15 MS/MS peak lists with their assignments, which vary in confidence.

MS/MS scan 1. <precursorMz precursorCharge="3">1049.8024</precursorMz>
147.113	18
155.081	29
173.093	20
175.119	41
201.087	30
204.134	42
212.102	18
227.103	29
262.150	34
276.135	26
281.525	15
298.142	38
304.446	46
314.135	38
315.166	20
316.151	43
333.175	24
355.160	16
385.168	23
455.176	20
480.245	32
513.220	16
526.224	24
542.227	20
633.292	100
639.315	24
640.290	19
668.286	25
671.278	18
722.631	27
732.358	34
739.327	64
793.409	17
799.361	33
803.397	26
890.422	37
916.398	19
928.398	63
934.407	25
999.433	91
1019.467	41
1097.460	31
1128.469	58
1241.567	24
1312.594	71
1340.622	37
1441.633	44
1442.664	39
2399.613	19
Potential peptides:
1) SDLFQDDLYPDTAGPEAALEAEEW[Trp->Kynurenin]FEGK: 40%
Neutral mass: 3146.385 Da
Fragment ions:
y1	147.113
y2	204.134
b3-H2O	298.142
int. PDT	314.135
y3-H2O	315.166
b3	316.151
y3	333.175
int. AGPE	355.160
int. PDTA	385.168
y4	480.245
y6	799.361
b8-H2O	916.398
y7	928.398
b8	934.407
y8	999.433
b9	1097.460
y9	1128.469
y10	1241.567
y11	1312.594

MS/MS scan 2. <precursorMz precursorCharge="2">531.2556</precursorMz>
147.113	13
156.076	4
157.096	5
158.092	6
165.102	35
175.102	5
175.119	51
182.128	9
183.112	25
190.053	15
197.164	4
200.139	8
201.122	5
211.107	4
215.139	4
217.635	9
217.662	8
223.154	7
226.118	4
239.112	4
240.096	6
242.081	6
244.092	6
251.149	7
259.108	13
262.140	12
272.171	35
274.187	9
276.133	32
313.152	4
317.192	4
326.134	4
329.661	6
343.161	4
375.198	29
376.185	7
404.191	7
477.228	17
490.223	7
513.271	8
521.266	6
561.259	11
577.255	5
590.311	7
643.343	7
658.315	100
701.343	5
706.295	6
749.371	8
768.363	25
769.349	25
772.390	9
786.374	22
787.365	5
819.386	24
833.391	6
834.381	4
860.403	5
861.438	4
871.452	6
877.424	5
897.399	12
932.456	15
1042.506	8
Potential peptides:
1) FQQPADAER: 99%
Elemental formula: C45H68N14O16
Backbone bonds with an ion: 6 of 8
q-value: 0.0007
Neutral mass: 1060.497 Da
Specificity: one end was not made by the enzyme
Fragment ions:
y1-NH3	158.092
y1	175.119
int. QP	226.118
b2-NH3	259.108
b2	276.133
y6 2+	329.661
y3	375.198
b3	404.191
y4	490.223
y5	561.259
y6	658.315
y7-H2O	768.363
y7-NH3	769.349
y7	786.374
y8-NH3	897.399

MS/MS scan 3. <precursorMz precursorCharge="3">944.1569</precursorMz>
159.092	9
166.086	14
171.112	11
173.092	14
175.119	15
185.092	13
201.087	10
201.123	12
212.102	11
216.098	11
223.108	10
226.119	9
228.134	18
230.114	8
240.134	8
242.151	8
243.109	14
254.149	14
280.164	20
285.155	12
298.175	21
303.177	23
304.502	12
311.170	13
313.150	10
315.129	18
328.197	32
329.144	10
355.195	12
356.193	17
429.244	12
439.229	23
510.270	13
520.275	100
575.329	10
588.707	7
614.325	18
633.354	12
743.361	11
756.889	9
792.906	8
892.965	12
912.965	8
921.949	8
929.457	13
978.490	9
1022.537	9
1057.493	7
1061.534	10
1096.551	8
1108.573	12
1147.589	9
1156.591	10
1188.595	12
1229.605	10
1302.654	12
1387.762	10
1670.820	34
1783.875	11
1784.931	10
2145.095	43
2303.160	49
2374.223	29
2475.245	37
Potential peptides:
1) GGLGATASATGSEGVNLHRPQVHIPSLGF: 90%
Elemental formula: C123H196N38O39
Backbone bonds with an ion: 13 of 28
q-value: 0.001
Source protein: Protein AHNAK2 (AHNAK2, Q8IVF2)
Organism: Homo sapiens
Neutral mass: 2829.449 Da
Specificity: one end was not made by the enzyme
Fragment ions:
y1	166.086
int. GL	171.112
int. AT	173.092
int. PS	185.092
int. SL	201.123
int. GAT-H2O	212.102
y2	223.108
int. PQ	226.119
b3	228.134
int. GAT	230.114
int. LGA	242.151
int. IPS-H2O	280.164
b4	285.155
int. IPS	298.175
a5	328.197
int. PSLG	355.195
b5	356.193
b6-H2O	439.229
b7-H2O	510.270
y5	520.275
int. PQVHI	575.329
y6	633.354
y19 2+	1022.537
y21 2+	1108.573
b24-NH3 2+	1147.589
y24-NH3 2+	1229.605
y12	1387.762
y20	2145.095
y22	2303.160
y23	2374.223
y24	2475.245

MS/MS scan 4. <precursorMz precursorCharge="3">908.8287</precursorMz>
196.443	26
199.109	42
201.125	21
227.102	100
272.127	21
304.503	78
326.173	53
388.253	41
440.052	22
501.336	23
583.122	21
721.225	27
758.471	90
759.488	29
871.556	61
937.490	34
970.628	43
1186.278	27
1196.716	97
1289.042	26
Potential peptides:
1) LGVVLYEYLGEEYPEVLGSILGALK: 90%
Elemental formula: C129H202N26O38
Backbone bonds with an ion: 7 of 24
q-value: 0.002
Source protein: Splicing factor 3B subunit 1 (SF3B1, O75533)
Organism: Homo sapiens
Neutral mass: 2723.464 Da
Specificity: one end was not made by the enzyme
Fragment ions:
int. PE-CO	199.109
int. PE	227.102
y4	388.253
y5	501.336
y8	758.471
y9	871.556
b8	937.490
y10	970.628
y12	1196.716

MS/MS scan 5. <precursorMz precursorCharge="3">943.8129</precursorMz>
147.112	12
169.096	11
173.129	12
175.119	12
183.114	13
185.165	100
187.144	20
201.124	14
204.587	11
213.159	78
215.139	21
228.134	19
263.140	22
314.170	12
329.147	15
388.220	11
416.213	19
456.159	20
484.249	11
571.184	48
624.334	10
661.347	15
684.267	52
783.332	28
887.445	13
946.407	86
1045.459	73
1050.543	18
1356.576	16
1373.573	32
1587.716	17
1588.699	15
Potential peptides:
1) VILSTNIAETSITINDVVYVIDSC[+119.0041]K: 40%
Neutral mass: 2828.417 Da
Fragment ions:
y1	147.112
int. LS-CO	173.129
int. LS-H2O	183.114
a2	185.165
int. IT-CO	187.144
int. LS	201.124
b2	213.159
int. IT	215.139
int. NI	228.134
int. VY	263.140
int. IAE	314.170
int. NDV	329.147
int. LSTN	416.213
y3	456.159
y4	571.184
y5	684.267
y6	783.332
y7	946.407
y8	1045.459
y11-NH3	1356.576
y13	1587.716

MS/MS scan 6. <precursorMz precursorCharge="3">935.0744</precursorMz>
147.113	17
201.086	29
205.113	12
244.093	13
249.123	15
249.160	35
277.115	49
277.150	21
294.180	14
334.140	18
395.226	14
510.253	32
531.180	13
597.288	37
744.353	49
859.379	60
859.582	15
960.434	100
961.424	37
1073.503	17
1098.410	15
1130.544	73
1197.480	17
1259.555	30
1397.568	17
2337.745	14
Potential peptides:
1) IYNC[+119.0041]ELENVAEFEGLTDFSDTFK: 35%
Neutral mass: 2802.201 Da
Fragment ions:
y1	147.113
int. AE	201.086
int. EN	244.093
int. TF	249.123
a2	249.160
int. EF	277.115
b2	277.150
y2	294.180
int. FEG	334.140
y3	395.226
y4	510.253
y5	597.288
y6	744.353
y7	859.379
y8	960.434
y9	1073.503
b8	1098.410
y10	1130.544
b9	1197.480
y11	1259.555
b11	1397.568

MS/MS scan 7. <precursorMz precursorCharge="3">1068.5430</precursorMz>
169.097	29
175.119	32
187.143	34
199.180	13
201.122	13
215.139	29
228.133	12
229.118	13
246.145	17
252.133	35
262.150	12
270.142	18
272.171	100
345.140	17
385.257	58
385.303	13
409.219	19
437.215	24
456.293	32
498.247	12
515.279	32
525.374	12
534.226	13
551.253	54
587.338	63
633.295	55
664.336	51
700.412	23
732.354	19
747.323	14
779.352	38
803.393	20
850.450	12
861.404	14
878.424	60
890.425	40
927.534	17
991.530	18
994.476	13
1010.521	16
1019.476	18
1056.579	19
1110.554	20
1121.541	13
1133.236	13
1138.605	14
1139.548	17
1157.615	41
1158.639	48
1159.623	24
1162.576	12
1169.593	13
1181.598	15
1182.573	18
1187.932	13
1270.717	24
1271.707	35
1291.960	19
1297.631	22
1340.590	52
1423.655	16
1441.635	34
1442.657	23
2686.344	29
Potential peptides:
1) LCEVTEAIGDCENLSELILTENLLMALPR isolated at M+1: 90%
Elemental formula: C137H232N34O47S3
Backbone bonds with an ion: 10 of 28
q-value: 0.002
Source protein: Protein scribble homolog (SCRIB, Q14160)
Organism: Homo sapiens
Neutral mass: 3202.607 Da (M+1 peak)
Fragment ions:
y1	175.119
y2	272.171
int. TEN	345.140
y3	385.257
y4	456.293
y5	587.338
y6	700.412
y8	927.534
y9	1056.579
y10	1157.615
y11	1270.717

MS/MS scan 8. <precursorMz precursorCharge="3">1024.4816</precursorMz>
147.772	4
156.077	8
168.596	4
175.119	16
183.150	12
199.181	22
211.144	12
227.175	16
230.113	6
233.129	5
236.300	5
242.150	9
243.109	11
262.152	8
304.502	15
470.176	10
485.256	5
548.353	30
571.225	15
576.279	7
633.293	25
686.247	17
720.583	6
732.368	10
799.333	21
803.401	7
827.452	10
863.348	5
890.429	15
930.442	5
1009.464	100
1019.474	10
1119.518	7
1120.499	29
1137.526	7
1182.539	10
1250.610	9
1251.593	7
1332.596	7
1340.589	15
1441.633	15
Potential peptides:
1) LLEETQLDM[+15.9949]NEFDNLLQPIIDTC[+119.0041]TK: 40%
Neutral mass: 3070.423 Da
Fragment ions:
int. PI-CO	183.150
a2	199.181
int. PI	211.144
b2	227.175
int. TQ	230.113
int. QL	242.150
y3	470.176
b4	485.256
y4	571.225
y5	686.247
y6	799.333
b7	827.452
y8	1009.464
y9-H2O	1119.518
y9-NH3	1120.499
y9	1137.526
y10	1250.610
b11	1332.596

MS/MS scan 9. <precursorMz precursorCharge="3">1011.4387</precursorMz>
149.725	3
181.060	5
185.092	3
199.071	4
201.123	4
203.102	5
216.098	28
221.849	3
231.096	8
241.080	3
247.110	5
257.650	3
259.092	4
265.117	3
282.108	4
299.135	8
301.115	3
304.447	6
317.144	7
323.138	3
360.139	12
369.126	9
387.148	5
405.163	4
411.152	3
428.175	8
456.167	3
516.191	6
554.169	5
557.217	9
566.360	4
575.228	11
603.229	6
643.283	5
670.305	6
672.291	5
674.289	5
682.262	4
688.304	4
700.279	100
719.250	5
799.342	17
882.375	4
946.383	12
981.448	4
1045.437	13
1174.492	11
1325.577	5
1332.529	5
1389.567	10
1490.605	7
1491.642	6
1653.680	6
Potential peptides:
1) SQTEEITSTTDSVYTGGTEVM[+15.9949]VPSFC[+119.0041]K: 40%
Neutral mass: 3031.294 Da
Fragment ions:
int. PS	185.092
b2-NH3	199.071
int. TT	203.102
b2	216.098
int. TE	231.096
int. EE-H2O	241.080
int. VM[+15.9949]	247.110
int. EE	259.092
int. YT	265.117
b3-H2O	299.135
b3	317.144
int. TEE	360.139
y2	369.126
int. STTD	405.163
b4-H2O	428.175
y3	516.191
int. PSFC[+119.0041]	554.169
b5-H2O	557.217
b5	575.228
y4	603.229
b6-H2O	670.305
y5-H2O	682.262
b6	688.304
y5	700.279
y6	799.342
y7-CH4SO	882.375
y7	946.383
y8-CH4SO	981.448
y8	1045.437
y9	1174.492
y12-CH4SO	1325.577
y12	1389.567
y13	1490.605
y14	1653.680

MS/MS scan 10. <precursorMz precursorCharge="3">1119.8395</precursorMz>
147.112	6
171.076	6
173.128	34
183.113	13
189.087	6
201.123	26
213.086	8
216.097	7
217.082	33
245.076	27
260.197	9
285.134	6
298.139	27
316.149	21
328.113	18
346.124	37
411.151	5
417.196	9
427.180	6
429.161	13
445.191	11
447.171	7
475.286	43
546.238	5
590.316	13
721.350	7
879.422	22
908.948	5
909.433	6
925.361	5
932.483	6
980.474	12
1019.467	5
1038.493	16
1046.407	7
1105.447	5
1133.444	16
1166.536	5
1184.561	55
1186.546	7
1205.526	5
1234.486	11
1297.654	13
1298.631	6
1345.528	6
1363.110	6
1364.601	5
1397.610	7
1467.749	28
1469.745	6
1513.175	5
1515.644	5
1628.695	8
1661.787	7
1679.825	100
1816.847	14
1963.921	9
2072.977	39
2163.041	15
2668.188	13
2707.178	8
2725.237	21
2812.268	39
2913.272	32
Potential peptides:
1) VTDETSGCSLTCAQFH[Oxidation]PDGLIFGT[Dehydrated]GTMDSQIK: 30%
2) VTDETSGCSLTCAQFHP[Oxidation]DGLIFGT[Dehydrated]GTMDSQIK: 10%
These differ only in where the modification sits.
Neutral mass: 3356.497 Da
Fragment ions for the leading candidate:
y1	147.112
int. TS-H2O	171.076
a2	173.128
b2-H2O	183.113
int. TS	189.087
b2	201.123
int. PD	213.086
int. SQ	216.097
int. TD	217.082
int. DE	245.076
y2	260.197
b3-H2O	298.139
b3	316.149
int. TDE-H2O	328.113
int. TDE	346.124
a4	417.196
b4-H2O	427.180
b4	445.191
int. TDET	447.171
y4	475.286
b5	546.238
y5	590.316
y6	721.350
y8	879.422
y11	1166.536
y26 2+	1363.110
y29-NH3 2+	1513.175
y19-NH3	2072.977
y25	2668.188
y26	2725.237
y27	2812.268

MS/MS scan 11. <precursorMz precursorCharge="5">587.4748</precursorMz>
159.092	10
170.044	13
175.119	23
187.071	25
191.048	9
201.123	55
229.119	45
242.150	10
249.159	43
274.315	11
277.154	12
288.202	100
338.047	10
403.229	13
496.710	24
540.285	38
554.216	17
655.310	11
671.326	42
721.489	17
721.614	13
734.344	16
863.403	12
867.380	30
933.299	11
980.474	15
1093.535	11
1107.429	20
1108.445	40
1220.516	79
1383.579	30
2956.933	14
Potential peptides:
1) VEESGEHVILGTGELYLDC[+119.0041]VMHDLR: 40%
Neutral mass: 2932.338 Da
Fragment ions:
y1	175.119
int. GE	187.071
a2	201.123
b2	229.119
int. LY-CO	249.159
int. LY	277.154
y2	288.202
int. DC[+119.0041]	338.047
y3	403.229
y7 2+	496.710
y4	540.285
y8 2+	554.216
y5	671.326
b8	867.380
b9	980.474
b10	1093.535
y8	1107.429
y9	1220.516
y10	1383.579

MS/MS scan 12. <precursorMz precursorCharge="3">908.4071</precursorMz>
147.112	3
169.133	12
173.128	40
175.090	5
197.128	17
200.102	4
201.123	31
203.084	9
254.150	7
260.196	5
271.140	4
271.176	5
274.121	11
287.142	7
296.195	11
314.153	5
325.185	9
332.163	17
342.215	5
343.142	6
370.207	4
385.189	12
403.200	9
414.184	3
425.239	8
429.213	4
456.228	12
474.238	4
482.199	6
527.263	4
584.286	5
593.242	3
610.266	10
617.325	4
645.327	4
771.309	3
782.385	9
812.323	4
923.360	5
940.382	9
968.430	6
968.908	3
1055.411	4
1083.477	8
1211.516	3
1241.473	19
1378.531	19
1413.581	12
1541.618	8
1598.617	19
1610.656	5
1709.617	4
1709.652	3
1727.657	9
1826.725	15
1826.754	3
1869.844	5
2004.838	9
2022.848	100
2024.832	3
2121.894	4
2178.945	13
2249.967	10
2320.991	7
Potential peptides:
1) SIMAAAGVPVVEGYHGEDQSDQC[+119.0041]LK: 40%
Neutral mass: 2722.199 Da
Fragment ions:
y1	147.112
int. VP-CO	169.133
a2	173.128
int. MA-CO	175.090
int. VP	197.128
int. AAG	200.102
b2	201.123
int. MA	203.084
int. GVP	254.150
y2	260.196
int. AAAG	271.140
int. MAA	274.121
int. VPV	296.195
b3-H2O	314.153
int. AGVP	325.185
b3	332.163
b4-H2O	385.189
b4	403.200
int. PVVE	425.239
b5-H2O	456.228
b5	474.238
b6-H2O	527.263
b7-H2O	584.286
y4-NH3	593.242
y4	610.266
int. PVVEGY	645.327
y6	812.323
y7-NH3	923.360
y7	940.382
y8	1055.411
y10	1241.473
y11	1378.531
y13	1598.617
y14-H2O	1709.652
y14	1727.657
y15	1826.725
y17-H2O	2004.838
y17	2022.848
y19	2178.945
y20	2249.967
y21	2320.991

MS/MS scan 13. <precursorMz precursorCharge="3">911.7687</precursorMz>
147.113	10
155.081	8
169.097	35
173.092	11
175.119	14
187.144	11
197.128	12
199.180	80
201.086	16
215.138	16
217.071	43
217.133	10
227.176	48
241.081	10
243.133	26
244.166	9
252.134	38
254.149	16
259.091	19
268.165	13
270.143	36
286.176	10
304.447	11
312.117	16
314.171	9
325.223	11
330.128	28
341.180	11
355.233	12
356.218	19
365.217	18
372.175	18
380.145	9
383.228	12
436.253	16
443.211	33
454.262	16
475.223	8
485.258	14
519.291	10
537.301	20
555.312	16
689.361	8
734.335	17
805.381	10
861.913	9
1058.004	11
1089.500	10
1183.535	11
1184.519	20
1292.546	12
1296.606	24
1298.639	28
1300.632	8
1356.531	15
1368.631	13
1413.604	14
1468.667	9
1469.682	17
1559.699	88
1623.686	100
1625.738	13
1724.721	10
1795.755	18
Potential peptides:
1) IIEEAPATIATPAVFEHM[+15.9949]EQC[+119.0041]AVK: 35%
Neutral mass: 2732.284 Da
Fragment ions:
y1	147.113
a2	199.180
b2	227.176
int. PAT-H2O	252.134
int. PAV	268.165
int. PAT	270.143
int. ATI	286.176
int. EEA-H2O	312.117
int. EEA	330.128
int. APAT	341.180
b3	356.218
int. IEE	372.175
int. PATI	383.228
int. IEEA	443.211
int. PATIA	454.262
b4	485.258
int. PATIAT	555.312
y19 2+	1089.500
y10	1356.531
y13-CH4SO	1559.699
y13	1623.686
y14	1724.721
y15	1795.755

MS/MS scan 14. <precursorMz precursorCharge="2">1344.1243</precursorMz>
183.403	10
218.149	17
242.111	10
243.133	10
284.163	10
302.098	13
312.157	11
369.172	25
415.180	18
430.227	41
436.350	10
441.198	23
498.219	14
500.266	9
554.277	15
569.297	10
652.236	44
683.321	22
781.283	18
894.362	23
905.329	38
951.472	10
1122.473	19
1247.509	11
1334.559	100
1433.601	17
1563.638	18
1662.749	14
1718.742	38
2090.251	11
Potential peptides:
1) LEGDLTGPSVGVEVPDVELEC[+119.0041]PDAK: 40%
Neutral mass: 2686.234 Da
Fragment ions:
y2	218.149
int. GPS	242.111
b2	243.133
int. EGD	302.098
int. VPD	312.157
b4	415.180
y4	430.227
int. EVPD	441.198
int. PDVEL	554.277
y5	652.236
int. PDVELE	683.321
y6	781.283
y7	894.362
b10-H2O	951.472
y9	1122.473
y11	1334.559
y12	1433.601
y15	1718.742

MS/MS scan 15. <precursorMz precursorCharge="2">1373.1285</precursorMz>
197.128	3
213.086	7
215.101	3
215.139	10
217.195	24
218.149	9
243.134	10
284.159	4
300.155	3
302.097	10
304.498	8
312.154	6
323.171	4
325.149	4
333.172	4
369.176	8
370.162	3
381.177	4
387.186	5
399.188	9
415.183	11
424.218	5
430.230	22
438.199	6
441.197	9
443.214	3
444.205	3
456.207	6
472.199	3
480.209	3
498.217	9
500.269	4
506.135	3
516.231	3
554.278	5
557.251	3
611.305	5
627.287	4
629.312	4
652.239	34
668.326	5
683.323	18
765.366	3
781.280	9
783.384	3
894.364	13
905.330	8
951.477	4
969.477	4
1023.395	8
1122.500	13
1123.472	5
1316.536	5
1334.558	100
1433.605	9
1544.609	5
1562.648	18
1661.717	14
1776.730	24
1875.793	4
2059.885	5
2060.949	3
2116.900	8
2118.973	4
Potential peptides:
1) LEGDLTGPSVDVEVPDVELEC[+119.0041]PDAK: 40%
Neutral mass: 2744.242 Da
Fragment ions:
int. VP	197.128
int. PD	213.086
int. VD	215.101
a2	215.139
y2	218.149
b2	243.134
int. PSV	284.159
b3	300.155
int. EGD	302.097
int. VPD	312.154
y3	333.172
a4	387.186
int. PSVD	399.188
b4	415.183
y4	430.230
int. EVPD	441.197
int. VDVE	443.214
int. C[+119.0041]PDA	506.135
int. PDVEL	554.278
b6-H2O	611.305
b6	629.312
y5	652.239
b7-H2O	668.326
int. PDVELE	683.323
b8-H2O	765.366
y6	781.280
b8	783.384
y7	894.364
b10-H2O	951.477
b10	969.477
y8	1023.395
y9	1122.500
y11-H2O	1316.536
y11	1334.558
y12	1433.605
y13	1562.648
y14	1661.717
y15	1776.730
y16	1875.793
y18	2059.885
y19	2116.900

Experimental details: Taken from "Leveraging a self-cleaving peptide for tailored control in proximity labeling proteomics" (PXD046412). Sample from Homo sapiens. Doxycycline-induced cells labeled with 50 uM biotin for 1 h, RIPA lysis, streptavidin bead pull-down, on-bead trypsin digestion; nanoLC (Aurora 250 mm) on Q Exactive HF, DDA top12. The protein sample was treated with trypsin for digestion. The peptides were measured on Q Exactive HF. Charge deconvolution was applied to those fragments whose charge was readable.